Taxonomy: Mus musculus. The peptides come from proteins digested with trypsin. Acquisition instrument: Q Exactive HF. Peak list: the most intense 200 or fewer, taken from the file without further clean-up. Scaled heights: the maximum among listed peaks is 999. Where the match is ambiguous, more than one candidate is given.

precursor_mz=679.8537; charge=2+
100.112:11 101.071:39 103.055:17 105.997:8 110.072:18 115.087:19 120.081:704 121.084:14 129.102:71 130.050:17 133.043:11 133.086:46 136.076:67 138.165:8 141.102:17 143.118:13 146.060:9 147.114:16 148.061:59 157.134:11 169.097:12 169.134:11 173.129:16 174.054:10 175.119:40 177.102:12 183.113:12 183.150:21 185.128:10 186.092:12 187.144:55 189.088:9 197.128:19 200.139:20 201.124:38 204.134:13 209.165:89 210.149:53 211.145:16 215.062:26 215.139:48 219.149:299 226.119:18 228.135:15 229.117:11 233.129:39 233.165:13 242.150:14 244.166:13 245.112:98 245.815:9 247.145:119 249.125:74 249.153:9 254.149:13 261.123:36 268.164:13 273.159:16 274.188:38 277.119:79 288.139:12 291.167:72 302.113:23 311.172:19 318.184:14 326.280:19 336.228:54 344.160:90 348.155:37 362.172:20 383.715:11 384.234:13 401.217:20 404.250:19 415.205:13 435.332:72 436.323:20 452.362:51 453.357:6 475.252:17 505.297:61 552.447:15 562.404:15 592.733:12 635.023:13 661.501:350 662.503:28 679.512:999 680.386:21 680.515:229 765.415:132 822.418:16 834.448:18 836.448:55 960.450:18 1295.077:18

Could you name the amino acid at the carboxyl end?
Lysine (K).

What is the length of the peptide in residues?
Peptide length = 12 residues.

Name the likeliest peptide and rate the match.
FVFEAPYTLSGK, probability 0.99

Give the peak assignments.
147.114 → y1
204.134 → y2
291.167 → y3
404.250 → y4
505.297 → y5
765.415 → y7
836.448 → y8
247.145 → b2
129.102 → y1-H2O
273.159 → y3-H2O
219.149 → a2
344.160 → int(PYT-H2O)
348.155 → int(FEA)
362.172 → int(PYT)
475.252 → int(PYTL)
120.081 → F immonium
136.076 → Y immonium
121.084 → F immonium isotope

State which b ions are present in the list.
b2.

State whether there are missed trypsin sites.
Zero.